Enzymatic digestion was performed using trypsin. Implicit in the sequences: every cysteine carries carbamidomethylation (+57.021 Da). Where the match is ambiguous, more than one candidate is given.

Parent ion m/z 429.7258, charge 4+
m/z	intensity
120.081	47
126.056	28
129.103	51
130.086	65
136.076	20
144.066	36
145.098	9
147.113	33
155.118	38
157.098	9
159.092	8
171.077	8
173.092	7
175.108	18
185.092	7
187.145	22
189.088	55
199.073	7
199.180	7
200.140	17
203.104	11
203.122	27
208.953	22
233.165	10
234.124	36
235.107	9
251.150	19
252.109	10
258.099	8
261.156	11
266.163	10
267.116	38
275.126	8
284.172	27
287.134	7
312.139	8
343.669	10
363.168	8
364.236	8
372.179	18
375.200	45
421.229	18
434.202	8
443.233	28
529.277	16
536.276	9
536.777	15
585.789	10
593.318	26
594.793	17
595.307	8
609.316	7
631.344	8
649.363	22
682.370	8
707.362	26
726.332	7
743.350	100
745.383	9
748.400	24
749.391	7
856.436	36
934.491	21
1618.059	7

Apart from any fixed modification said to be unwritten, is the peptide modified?
No, there is none to report.

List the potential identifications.
DTTTLLHNINATHHK (almost certain)

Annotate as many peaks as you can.
- 130.086: y1-17
- 189.088: a2
- 129.103: y1-18
- 147.113: y1
- 284.172: y2
- 593.318: y5
- 707.362: y6
- 649.363: y11^2
- 934.491: y8
- 421.229: y3
- 266.163: y2-18
- 536.276: y9^2
- 364.236: internal-LLH
- 199.073: b2-18
- 287.134: internal-NAT